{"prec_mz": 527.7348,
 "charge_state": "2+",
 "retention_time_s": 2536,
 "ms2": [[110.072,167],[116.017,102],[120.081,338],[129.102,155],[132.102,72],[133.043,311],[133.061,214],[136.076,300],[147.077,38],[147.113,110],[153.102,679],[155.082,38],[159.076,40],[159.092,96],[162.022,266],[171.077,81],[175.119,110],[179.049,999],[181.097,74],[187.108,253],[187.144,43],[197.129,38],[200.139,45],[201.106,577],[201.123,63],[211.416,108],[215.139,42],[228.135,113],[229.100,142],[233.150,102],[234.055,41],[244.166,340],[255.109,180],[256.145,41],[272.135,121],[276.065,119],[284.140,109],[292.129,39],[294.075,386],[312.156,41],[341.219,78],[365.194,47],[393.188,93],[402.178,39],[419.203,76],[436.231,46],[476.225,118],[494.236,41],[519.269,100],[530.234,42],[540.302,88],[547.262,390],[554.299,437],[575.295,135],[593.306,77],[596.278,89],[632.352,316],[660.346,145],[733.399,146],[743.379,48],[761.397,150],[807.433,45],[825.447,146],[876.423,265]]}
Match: DRFQLTDC(+57.02) [99%]
PTMs: carbamidomethylation on C8; Calculated mass: 1053.4549 Da; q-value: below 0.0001; Taxon: Homo sapiens; Observed mass: 1053.455 Da; Specificity: one end was not made by the enzyme
Identified fragments: y1 at 179.049, y2 at 294.075, b2 at 272.135, b3 at 419.203, b4 at 547.262, b5 at 660.346, b6 at 761.397, b7 at 876.423, y2-18 at 276.065, b2-17 at 255.109, b3-17 at 402.178, b4-17 at 530.234, b6-18 at 743.379, a4 at 519.269, a5 at 632.352, a6 at 733.399, imm. F at 120.081, imm. C(cam) at 133.043

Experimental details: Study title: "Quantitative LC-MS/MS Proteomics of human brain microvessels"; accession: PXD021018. Sample organism: Homo sapiens. Sample details: material: brain microvessels; extract: tryptic peptides (FASP). Proteolysis: trypsin. MS2 spectra: HCD, acquired on Q Exactive HF.